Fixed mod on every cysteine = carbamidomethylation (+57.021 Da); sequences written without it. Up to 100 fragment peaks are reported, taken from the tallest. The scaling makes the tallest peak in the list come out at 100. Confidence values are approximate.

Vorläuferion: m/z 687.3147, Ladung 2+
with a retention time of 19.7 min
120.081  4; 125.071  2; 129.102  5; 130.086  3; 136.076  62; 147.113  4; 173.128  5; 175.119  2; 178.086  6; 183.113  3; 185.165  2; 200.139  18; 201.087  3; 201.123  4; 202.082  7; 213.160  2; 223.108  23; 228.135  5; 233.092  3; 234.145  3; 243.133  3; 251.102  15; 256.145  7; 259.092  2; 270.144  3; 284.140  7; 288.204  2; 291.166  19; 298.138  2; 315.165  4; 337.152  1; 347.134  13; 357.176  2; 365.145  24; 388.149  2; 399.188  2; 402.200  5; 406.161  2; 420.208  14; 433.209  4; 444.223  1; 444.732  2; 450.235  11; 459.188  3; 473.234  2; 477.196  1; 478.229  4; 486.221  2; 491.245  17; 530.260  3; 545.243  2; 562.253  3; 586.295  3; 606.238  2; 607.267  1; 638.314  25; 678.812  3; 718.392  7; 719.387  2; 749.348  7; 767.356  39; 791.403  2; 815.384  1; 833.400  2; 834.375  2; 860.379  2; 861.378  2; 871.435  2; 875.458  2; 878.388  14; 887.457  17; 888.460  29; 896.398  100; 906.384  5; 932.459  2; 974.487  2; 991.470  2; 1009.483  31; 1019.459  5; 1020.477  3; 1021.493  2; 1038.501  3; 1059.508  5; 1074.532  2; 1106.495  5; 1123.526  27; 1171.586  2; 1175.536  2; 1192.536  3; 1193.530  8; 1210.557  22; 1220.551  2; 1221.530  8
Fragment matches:
147.11,y1 +K
234.15,y2 +S
291.17,y3 +G
420.21,y4 +E
491.25,y5 +A
638.31,y6 +F
767.36,y7 +E
896.40,y8 +E
1009.48,y9 +I
1123.53,y10 +N
1210.56,y11 +S
251.10,b2 +YS
365.15,b3 +N
478.23,b4 +I
607.27,b5 +E
129.10,y1-H2O
130.09,y1-NH3
402.20,y4-H2O
473.23,y5-H2O
749.35,y7-H2O
878.39,y8-H2O
991.47,y9-H2O
1106.50,y10-NH3
1192.54,y11-H2O
1193.53,y11-NH3
233.09,b2-H2O
347.13,b3-H2O
223.11,a2
337.15,a3
450.24,a4
200.14,internal-NI-CO
201.09,internal-AE
202.08,internal-SN
228.14,internal-NI
243.13,internal-IE
259.09,internal-EE
315.17,internal-SNI
357.18,internal-NIE
388.15,internal-EEF-H2O
406.16,internal-EEF
477.20,internal-EEFA
486.22,internal-NIEE
120.08,Imm-F
136.08,Imm-Y
ID: YSNIEEFAEGSK
Probability correct: 0.99
Share of listed intensity explained: 75%; Backbone bonds with an ion: 11 of 11; Organism: Homo sapiens

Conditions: The sample was obtained from Homo sapiens. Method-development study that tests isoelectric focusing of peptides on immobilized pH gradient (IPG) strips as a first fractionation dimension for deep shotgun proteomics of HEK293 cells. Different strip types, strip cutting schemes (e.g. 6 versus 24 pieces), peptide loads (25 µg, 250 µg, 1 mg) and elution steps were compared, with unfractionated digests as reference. Sample details: run type: fraction series; strain: HEK293; material: cells; fraction: 07. Fragmentation: HCD.